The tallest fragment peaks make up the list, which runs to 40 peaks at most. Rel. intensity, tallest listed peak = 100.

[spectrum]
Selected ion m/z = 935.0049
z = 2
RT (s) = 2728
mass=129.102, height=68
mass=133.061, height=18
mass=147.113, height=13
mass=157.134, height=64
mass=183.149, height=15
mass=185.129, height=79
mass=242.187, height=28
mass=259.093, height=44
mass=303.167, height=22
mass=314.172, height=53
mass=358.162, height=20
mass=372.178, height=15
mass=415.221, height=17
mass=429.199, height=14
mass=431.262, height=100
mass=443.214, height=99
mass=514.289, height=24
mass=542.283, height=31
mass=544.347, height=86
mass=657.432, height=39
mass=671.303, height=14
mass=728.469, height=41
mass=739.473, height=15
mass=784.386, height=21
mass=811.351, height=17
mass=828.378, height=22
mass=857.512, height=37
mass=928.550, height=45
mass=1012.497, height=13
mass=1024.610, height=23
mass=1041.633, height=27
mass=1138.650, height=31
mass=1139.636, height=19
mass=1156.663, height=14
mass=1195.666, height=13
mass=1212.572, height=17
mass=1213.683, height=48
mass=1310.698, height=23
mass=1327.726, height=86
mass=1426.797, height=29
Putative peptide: ALEEVNGDLAEAILKLGN
Match confidence: high
Calculated mass: 1867.9891 Da | Error: +3.3 ppm | Intensity explained: 90% | Organism: Methanococcus maripaludis | Neutral mass: 1867.995 Da | Order not fixed by the main ion series: A1-L2, L16-G17
Peaks accounted for: 133.061 [y(1)], 303.167 [y(3)], 431.262 [y(4)], 544.347 [y(5)], 657.432 [y(6)], 728.469 [y(7)], 857.512 [y(8)], 928.550 [y(9)], 1041.633 [y(10)], 1156.663 [y(11)], 1213.683 [y(12)], 1327.726 [y(13)], 1426.797 [y(14)], 185.129 [b(2)], 314.172 [b(3)], 443.214 [b(4)], 542.283 [b(5)], 828.378 [b(8)], 1012.497 [b(10)], 1212.572 [b(12)], 1024.610 [y(10)-NH3], 1138.650 [y(11)-H2O], 1139.636 [y(11)-NH3], 1195.666 [y(12)-H2O], 1310.698 [y(13)-NH3], 811.351 [b(8)-NH3], 157.134 [a(2)], 415.221 [a(4)], 514.289 [a(5)], 242.187 [internal LK], 259.093 [internal EE], 358.162 [internal EEV], 372.178 [internal LEE], 429.199 [internal DLAE]

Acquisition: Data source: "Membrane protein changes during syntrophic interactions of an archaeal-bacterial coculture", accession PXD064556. Species listed for the study: Nitratidesulfovibrio vulgaris str. Hildenborough and Methanococcus maripaludis S2. Conditions of this sample: treatment: monoculture; material: whole cells; medium: CCMA medium, anaerobic, 37 °C; time: stationary phase. Peptides were produced with trypsin as the protease. Instrument = Orbitrap Exploris 480; fragmentation = HCD.